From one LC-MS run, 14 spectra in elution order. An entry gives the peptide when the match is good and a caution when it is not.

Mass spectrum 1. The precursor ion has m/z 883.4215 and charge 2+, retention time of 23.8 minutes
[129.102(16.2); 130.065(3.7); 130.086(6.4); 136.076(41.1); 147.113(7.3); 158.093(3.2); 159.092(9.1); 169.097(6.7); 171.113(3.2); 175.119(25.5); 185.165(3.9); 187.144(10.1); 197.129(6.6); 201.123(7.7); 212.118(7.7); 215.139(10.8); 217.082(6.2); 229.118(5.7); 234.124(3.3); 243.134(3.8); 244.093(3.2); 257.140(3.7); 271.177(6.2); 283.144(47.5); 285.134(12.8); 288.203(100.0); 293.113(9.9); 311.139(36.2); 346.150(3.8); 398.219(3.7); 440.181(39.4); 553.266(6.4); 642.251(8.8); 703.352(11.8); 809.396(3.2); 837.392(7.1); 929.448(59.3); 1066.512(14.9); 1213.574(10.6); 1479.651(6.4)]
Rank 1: FYELFHPEHYDLR (75%); else something else (25%)
Peaks accounted for: immonium Y (136.08) | y1-NH3 (158.09) | y1 (175.12) | internal DL-CO (201.12) | internal EL-CO (215.14) | internal DL (229.12) | internal EL (243.13) | internal FH-CO (257.14) | y2-NH3 (271.18) | a2 (283.14) | internal FH (285.13) | y2 (288.20) | internal YE (293.11) | b2 (311.14) | internal LFH (398.22) | b3 (440.18) | b4 (553.27) | internal PEHYD (642.25) | y5 (703.35) | a6 (809.40) | b6 (837.39) | y7 (929.45) | y8 (1066.51) | y9 (1213.57)

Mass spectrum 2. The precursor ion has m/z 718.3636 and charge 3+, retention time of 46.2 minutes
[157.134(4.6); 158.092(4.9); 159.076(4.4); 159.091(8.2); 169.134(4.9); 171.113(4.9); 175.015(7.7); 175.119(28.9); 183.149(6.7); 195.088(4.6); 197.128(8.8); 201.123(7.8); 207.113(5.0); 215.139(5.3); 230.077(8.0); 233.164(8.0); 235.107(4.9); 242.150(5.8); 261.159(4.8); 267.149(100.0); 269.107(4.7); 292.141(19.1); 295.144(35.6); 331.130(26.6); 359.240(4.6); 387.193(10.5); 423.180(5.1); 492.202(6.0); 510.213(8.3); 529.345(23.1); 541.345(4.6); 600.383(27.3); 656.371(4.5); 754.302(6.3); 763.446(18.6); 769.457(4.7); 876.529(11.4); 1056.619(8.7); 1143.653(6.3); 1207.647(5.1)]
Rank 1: FFLDPGHMSPM[+15.9949]LYAGLALR with an M+1 precursor (85%); else FFLDPGHM[+15.9949]SPMLYAGLALR with an M+1 precursor (5%)
Too few site-determining ions to place the modification firmly.
Bonds covered: 8 of 18
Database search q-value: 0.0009
Order not shown by the fragments: L3-M8, S9-M11, G15-L16, A17-L18
Peaks accounted for for the leading candidate: y1-NH3 (158.09) | internal GL (171.11) | y1 (175.12) | internal GH (195.09) | internal YA-CO (207.11) | internal FL-CO (233.16) | internal YA (235.11) | internal AGL (242.15) | internal FL (261.16) | a2 (267.15) | internal HM (269.11) | internal PGH (292.14) | b2 (295.14) | y3 (359.24) | internal PGHM (423.18) | internal PGHMS (510.21) | y5 (529.35) | y6 (600.38) | y7 (763.45) | y8 (876.53) | y10-CH4SO (1056.62) | y11-CH4SO (1143.65) | y11 (1207.65)

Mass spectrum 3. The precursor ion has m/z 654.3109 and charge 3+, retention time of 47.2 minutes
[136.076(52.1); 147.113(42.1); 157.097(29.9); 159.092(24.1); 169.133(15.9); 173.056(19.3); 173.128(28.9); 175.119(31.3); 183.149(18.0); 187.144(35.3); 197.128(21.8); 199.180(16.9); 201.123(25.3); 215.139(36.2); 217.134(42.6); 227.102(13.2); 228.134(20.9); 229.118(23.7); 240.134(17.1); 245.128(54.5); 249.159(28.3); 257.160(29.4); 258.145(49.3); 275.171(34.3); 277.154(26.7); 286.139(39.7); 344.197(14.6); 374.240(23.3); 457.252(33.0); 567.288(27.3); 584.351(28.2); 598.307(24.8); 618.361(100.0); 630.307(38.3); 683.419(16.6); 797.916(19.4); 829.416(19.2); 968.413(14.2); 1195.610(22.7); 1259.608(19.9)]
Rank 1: no reliable match

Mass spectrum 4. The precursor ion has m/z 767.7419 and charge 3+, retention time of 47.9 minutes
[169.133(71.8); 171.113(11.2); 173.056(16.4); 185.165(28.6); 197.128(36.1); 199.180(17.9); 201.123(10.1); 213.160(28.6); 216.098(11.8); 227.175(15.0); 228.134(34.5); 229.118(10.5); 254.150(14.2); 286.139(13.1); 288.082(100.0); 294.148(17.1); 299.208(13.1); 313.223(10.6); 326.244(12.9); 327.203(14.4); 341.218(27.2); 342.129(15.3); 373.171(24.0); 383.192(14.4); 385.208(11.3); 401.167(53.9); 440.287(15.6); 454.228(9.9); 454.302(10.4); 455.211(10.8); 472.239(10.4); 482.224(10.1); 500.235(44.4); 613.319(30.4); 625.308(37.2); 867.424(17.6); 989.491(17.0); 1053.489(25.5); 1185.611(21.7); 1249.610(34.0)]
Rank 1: none found

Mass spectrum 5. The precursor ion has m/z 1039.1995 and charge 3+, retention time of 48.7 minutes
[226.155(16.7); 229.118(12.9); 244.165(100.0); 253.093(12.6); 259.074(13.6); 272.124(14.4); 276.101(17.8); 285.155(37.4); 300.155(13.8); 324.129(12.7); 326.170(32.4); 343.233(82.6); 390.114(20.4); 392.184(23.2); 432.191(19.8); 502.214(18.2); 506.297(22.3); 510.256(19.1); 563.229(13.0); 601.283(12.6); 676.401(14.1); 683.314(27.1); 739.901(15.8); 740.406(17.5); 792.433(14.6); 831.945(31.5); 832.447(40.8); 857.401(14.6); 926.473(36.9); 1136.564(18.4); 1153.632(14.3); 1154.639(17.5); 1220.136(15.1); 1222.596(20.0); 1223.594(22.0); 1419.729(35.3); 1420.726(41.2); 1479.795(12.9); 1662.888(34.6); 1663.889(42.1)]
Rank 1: GVQM[+15.9949]MLDGVIDYLPSPLDVKPYVAHDPK with an M+2 precursor (80%); else GVQMM[+15.9949]LDGVIDYLPSPLDVKPYVAHDPK with an M+2 precursor (5%)
Too few site-determining ions to place the modification firmly.
Peaks accounted for for the leading candidate: y2-H2O (226.16) | y2 (244.17) | internal DGV (272.12) | b3 (285.16) | internal AHD (324.13) | internal PLD (326.17) | internal IDY (392.18) | b4 (432.19) | internal PSPLD (510.26) | b5 (563.23) | internal PYVAHD (683.31) | y13++ (739.90) | y13++ M+1 (740.41) | y15++ (831.95) | y15++ M+1 (832.45) | y8 (926.47) | y10 (1153.63) | y10 M+1 (1154.64) | y15 (1662.89) | y15 M+1 (1663.89)

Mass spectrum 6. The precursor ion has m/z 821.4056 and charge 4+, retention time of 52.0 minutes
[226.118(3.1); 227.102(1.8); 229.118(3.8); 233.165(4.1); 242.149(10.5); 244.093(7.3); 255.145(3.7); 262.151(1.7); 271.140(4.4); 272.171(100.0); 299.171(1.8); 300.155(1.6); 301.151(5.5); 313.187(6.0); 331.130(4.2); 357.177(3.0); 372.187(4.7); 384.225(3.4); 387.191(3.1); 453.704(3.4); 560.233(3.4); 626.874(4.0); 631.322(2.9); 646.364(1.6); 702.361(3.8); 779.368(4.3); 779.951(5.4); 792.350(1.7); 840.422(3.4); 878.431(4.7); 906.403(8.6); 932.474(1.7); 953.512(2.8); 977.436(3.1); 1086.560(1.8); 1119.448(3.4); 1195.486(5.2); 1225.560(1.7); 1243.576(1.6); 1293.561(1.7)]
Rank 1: TAQAALQIAC[+57.0215]DLVDEGHKTEEEAVAMIDPR with an M+1 precursor (60%); else something else (40%)
Peaks accounted for: internal DL (229.12) | internal LQ (242.15) | y2-NH3 (255.15) | internal AQA (271.14) | y2 (272.17) | internal EAV (300.16) | b3 (301.15) | internal ALQ (313.19) | b4 (372.19) | internal QAAL (384.23) | y5 (631.32) | y6 (702.36)

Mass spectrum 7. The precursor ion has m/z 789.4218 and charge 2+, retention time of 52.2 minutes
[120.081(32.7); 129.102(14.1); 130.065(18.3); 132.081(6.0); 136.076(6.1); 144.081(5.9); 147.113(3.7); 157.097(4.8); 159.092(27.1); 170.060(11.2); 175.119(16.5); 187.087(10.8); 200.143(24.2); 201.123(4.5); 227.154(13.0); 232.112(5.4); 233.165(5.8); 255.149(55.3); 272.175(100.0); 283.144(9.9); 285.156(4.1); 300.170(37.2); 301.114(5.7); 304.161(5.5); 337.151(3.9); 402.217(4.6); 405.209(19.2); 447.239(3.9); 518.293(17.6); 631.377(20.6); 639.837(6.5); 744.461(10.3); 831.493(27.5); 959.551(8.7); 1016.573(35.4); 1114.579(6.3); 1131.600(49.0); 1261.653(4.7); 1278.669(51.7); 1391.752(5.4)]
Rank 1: WLFN[+0.9840]GQSLLLTER (99%)
Bonds covered: 12 of 12
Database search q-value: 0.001
Order not shown by the fragments: none
Peaks accounted for: immonium F (120.08) | immonium W (159.09) | y1 (175.12) | internal SL (201.12) | a2 (272.18) | b2 (300.17) | internal N[+0.9840]GQ (301.11) | y2 (304.16) | y3 (405.21) | b3 (447.24) | y4 (518.29) | y5 (631.38) | y11++ (639.84) | y6 (744.46) | y7 (831.49) | y8 (959.55) | y9 (1016.57) | y10-NH3 (1114.58) | y10 (1131.60) | y11-NH3 (1261.65) | y11 (1278.67) | y12 (1391.75)

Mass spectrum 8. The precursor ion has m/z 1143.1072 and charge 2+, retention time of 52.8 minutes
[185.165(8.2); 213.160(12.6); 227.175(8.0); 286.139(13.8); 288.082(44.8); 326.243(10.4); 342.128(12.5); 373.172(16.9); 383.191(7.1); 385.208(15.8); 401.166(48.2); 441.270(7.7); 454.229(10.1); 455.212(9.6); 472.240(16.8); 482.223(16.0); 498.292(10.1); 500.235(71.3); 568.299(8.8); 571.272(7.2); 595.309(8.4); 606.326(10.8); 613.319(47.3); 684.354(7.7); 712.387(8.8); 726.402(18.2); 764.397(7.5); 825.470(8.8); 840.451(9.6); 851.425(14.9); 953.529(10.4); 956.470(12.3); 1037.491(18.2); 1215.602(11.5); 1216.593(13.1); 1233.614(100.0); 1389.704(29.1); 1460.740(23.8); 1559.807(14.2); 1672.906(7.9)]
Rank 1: not identified

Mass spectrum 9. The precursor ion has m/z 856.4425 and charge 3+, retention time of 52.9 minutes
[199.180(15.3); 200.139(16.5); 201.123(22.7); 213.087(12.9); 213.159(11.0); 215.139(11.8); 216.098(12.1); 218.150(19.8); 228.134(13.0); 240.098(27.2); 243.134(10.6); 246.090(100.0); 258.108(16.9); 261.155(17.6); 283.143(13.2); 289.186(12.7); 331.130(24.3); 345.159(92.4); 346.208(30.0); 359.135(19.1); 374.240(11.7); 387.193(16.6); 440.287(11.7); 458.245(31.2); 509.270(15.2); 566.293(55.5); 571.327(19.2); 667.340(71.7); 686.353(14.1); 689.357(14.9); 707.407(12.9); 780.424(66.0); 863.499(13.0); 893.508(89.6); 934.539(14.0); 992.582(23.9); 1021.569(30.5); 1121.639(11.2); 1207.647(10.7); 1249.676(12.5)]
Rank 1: MNILLDSDSQSLEQVIITGYGAAK with an M+1 precursor (90%)
Bonds covered: 11 of 23
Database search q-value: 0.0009
Order not shown by the fragments: M1-N2, I3-L12, E13-Q14, A23-K24
Peaks accounted for: y2-H2O (200.14) | y2-NH3 (201.12) | internal VI (213.16) | internal IT (215.14) | internal SQ (216.10) | y2 (218.15) | internal NI (228.13) | internal EQ-H2O (240.10) | internal LE (243.13) | b2 (246.09) | internal EQ (258.11) | y3 (289.19) | y4 (346.21) | y5 (509.27) | y6 (566.29) | y7 (667.34) | y8 (780.42) | y9 (893.51) | y10 (992.58) | y12 (1249.68)

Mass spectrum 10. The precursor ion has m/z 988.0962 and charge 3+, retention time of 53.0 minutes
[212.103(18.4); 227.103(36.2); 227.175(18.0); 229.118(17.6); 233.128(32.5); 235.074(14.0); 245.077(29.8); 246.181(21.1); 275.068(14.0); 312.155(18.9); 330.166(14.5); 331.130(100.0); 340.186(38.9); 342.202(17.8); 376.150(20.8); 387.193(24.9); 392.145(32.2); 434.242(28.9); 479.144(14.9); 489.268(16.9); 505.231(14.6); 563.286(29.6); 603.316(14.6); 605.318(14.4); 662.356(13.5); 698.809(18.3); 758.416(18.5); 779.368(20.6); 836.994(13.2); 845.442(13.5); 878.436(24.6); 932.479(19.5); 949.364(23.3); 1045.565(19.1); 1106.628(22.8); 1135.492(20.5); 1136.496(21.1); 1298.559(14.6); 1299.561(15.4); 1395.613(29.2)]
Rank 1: LLDEFPELM[+15.9949]SMEDPYDENDVEGMVK with an M+1 precursor (45%); else LLDEFPELMSM[+15.9949]EDPYDENDVEGMVK with an M+1 precursor (45%)
Too few site-determining ions to place the modification firmly.
Peaks accounted for for the leading candidate: b2 (227.18) | y2 (246.18) | internal PEL (340.19) | b3 (342.20) | internal DPY (376.15) | internal DEF (392.15) | y4 (434.24) | internal LDEF (505.23) | y5 (563.29) | y6 (662.36) | y10 (1135.49) | y10 M+1 (1136.50) | y11 (1298.56) | y11 M+1 (1299.56) | y12 (1395.61)

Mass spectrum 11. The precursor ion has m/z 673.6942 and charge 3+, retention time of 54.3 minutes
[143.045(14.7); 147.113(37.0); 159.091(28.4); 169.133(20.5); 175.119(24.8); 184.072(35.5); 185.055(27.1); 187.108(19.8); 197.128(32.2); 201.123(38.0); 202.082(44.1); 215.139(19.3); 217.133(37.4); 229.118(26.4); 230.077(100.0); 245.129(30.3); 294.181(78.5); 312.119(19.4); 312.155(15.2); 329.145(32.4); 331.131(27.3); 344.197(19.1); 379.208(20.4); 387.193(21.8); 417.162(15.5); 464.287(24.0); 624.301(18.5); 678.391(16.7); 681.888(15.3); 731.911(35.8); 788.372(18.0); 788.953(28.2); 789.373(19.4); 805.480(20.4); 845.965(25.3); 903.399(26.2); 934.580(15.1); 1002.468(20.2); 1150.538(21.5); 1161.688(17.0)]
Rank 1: unknown

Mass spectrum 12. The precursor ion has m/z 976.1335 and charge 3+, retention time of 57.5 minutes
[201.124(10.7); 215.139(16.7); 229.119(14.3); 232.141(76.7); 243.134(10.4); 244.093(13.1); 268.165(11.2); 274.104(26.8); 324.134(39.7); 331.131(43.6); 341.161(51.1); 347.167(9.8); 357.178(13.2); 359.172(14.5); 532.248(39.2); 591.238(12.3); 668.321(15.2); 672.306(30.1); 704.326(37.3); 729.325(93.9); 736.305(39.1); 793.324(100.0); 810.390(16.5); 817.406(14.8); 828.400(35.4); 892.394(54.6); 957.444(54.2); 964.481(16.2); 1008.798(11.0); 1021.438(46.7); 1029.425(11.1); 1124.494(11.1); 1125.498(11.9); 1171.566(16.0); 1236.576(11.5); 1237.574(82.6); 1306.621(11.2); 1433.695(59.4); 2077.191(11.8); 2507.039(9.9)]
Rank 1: IPSYNELFTGDPVWATLEVGGM[+15.9949]GQDGR with an M+1 precursor (99%)
Bonds covered: 12 of 26
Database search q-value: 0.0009
Order not shown by the fragments: I1-E6, T9-D11, P12-V13, W14-L17, G21-M22, G23-Q24, G26-R27
Peaks accounted for: internal EV-CO (201.12) | internal TL (215.14) | internal EV (229.12) | y2 (232.14) | internal EL (243.13) | internal NE (244.09) | internal TGD (274.10) | internal WAT-H2O (341.16) | y3 (347.17) | internal NEL (357.18) | internal WAT (359.17) | y5 (532.25) | internal PSYNE (591.24) | y7-CH4SO (672.31) | b6 (704.33) | y8-CH4SO (729.33) | y7 (736.31) | y8 (793.32) | b7 (817.41) | y9-CH4SO (828.40) | y9 (892.39) | y10-CH4SO (957.44) | b8 (964.48) | y10 (1021.44) | y12-CH4SO (1171.57) | b11 (1237.57) | b13 (1433.70)

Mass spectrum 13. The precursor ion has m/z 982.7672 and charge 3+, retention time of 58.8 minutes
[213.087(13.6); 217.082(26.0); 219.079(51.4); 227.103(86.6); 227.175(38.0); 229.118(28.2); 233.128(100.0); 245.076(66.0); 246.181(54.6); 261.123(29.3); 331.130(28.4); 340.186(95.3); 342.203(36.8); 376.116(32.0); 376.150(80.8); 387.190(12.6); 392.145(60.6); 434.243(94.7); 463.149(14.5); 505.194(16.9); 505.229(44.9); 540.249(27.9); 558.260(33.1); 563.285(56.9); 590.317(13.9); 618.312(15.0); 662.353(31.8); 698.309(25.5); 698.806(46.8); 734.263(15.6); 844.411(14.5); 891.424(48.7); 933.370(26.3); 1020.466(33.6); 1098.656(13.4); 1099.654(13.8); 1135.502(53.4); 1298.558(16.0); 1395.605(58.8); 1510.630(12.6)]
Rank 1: LLDEFPELMSMEDPYDENDVEGMVK with an M+1 precursor (99%)
Bonds covered: 14 of 24
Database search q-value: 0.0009
Order not shown by the fragments: E4-F5, P6-E7, L8-E12, N18-D19, G22-M23, V24-K25
Peaks accounted for: b2 (227.18) | y2 (246.18) | internal PEL (340.19) | b3 (342.20) | internal MED (376.12) | internal DPY (376.15) | internal DEF (392.15) | y4 (434.24) | internal SMED (463.15) | internal EDPY (505.19) | internal LDEF (505.23) | internal PELMS (558.26) | y5 (563.29) | a5 (590.32) | b5 (618.31) | y6 (662.35) | y12++ (698.31) | y12++ M+1 (698.81) | internal PYDEND (734.26) | b7 (844.41) | y8 (891.42) | y9 (1020.47) | y10 (1135.50) | y11 (1298.56) | y12 (1395.61) | y13 (1510.63)

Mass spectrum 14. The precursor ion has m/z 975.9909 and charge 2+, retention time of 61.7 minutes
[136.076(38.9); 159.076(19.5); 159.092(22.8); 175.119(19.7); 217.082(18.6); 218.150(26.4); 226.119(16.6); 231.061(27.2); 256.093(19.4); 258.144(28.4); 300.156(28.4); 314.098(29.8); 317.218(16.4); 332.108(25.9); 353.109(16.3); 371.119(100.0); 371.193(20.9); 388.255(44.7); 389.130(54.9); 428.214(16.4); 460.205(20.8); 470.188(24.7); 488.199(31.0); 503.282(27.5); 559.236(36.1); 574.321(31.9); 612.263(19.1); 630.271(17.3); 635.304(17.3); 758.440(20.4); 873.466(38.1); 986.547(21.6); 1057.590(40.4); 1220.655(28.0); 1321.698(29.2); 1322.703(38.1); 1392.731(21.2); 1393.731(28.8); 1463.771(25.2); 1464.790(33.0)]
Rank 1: no peptide assigned

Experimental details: Enzyme: trypsin. Instrument used: Q Exactive. Fragmentation used: HCD.